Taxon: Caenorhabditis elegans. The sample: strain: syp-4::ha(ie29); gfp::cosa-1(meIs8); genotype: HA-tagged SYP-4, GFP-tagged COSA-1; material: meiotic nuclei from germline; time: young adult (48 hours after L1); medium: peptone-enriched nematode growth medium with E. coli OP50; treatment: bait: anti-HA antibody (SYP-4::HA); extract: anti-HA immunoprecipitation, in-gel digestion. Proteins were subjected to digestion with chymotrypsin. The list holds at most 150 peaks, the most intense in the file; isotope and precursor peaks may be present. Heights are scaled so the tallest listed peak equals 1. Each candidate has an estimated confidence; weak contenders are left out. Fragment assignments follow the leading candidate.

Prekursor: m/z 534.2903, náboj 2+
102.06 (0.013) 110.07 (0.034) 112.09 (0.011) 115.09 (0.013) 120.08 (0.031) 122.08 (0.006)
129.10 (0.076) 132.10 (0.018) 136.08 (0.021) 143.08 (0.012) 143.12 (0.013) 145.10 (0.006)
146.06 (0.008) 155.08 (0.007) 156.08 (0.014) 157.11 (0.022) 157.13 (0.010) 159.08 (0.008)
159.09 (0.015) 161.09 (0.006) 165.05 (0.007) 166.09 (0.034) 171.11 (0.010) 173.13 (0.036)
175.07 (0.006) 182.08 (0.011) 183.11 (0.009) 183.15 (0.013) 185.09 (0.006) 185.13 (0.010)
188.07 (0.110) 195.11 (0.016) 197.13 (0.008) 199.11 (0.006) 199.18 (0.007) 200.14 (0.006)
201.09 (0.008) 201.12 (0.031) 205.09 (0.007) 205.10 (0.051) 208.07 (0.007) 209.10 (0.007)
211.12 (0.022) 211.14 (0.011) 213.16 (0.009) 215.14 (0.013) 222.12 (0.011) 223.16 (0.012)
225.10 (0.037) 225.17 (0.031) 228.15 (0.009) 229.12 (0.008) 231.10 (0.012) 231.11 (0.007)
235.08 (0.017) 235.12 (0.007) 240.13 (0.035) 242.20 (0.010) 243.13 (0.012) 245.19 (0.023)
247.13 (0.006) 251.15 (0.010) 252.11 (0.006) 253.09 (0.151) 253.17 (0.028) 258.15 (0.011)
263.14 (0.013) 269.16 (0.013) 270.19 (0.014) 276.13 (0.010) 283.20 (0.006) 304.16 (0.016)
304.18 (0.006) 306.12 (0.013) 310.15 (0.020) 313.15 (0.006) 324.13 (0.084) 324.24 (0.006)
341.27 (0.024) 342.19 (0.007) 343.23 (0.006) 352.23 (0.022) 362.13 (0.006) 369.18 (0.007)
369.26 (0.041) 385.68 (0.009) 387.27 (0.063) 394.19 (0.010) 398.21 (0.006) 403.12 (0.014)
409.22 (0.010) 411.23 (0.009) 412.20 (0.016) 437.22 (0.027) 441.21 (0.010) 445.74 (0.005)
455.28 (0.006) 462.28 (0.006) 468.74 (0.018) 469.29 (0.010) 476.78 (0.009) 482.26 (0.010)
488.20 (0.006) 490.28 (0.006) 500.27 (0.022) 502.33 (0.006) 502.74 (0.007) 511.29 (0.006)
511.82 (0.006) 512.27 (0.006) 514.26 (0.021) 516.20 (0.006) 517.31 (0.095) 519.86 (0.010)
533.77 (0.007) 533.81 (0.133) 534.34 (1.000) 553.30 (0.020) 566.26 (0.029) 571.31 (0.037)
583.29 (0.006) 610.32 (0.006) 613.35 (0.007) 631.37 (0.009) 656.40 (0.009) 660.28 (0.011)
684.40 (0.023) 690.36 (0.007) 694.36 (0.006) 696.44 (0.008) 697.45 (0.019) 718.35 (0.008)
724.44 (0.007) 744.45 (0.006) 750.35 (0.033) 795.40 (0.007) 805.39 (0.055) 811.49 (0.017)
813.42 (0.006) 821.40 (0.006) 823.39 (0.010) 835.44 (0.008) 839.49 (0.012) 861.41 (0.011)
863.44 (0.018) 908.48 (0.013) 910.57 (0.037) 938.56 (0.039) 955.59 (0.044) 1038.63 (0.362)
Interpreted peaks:
132.10	y1
245.19	y2
502.33	y4
631.37	y5
744.45	y6
476.78	y8^2+
253.09	b2
324.13	b3
437.22	b4
566.26	b5
694.36	b6
823.39	b7
412.20	b7^2+
468.74	b8^2+
235.08	b2-H2O
306.12	b3-H2O
805.39	b7-H2O
225.10	a2
409.22	a4
795.40	a7
500.27	internal-IEKE
102.06	imm E
110.07	imm H
Peptide matches:
* DHAIEKELL	0.99
Chemical formula: C47H78N12O16 | Explained intensity: 15% | Bonds covered: 8 of 8 | Protein match: Protein MAK16 homolog (C16A3.6, Q18035) | Organism: Caenorhabditis elegans | Precursor neutral mass: 1066.566 Da | Residues whose order the peaks leave open: none